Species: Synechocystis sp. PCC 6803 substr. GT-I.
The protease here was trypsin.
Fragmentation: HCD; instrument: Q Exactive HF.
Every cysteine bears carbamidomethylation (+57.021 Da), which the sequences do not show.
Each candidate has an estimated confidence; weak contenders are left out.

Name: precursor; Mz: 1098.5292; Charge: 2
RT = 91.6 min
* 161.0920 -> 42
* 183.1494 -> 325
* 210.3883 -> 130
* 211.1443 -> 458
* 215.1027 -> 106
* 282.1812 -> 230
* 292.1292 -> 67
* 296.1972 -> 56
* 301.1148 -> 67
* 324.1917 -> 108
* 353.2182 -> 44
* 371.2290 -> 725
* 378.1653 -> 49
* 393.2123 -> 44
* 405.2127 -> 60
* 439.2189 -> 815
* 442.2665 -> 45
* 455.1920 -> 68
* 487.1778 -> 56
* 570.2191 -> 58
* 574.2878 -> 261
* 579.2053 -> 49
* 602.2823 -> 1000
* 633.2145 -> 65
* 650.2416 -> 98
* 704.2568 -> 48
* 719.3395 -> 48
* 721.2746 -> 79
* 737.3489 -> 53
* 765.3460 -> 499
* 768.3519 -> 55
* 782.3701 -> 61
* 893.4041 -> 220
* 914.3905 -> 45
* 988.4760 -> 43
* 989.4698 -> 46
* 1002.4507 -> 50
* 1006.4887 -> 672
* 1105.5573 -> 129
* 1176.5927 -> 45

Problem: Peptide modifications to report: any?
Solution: Yes. To report: cyclisation to pyroglutamate on the N-terminus.

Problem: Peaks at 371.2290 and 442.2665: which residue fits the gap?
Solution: Difference 71.0375, in line with alanine (A) (residue mass 71.0371).

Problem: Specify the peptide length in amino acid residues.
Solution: Residue count: 20.

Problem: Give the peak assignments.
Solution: 161.09 y2, 183.15 PL-CO internal, 211.14 PL internal, 215.10 VD internal, 282.18 APL internal, 292.13 YQ internal, 296.20 a3, 301.11 GEN internal, 324.19 b3, 353.22 y4-H2O, 371.23 y4, 378.17 VDY internal, 405.21 YQL internal, 439.22 b4, 442.27 y5, 455.19 YYQ internal, 570.22 DYYQ internal, 574.29 a5, 602.28 b5, 737.35 a6, 765.35 b6, 782.37 y8-H2O, 893.40 b7, 988.48 b8-H2O, 989.47 b8-NH3, 1002.45 y10-H2O, 1006.49 b8, 1105.56 b9, 1176.59 b10

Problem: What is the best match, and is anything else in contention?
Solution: [-17.0265]-QLVDYYQLVAYGENDAPLAA
Chance of being right: 99%

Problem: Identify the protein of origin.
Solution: Slr0384 protein (slr0384, Q55598), residues 390 to 409.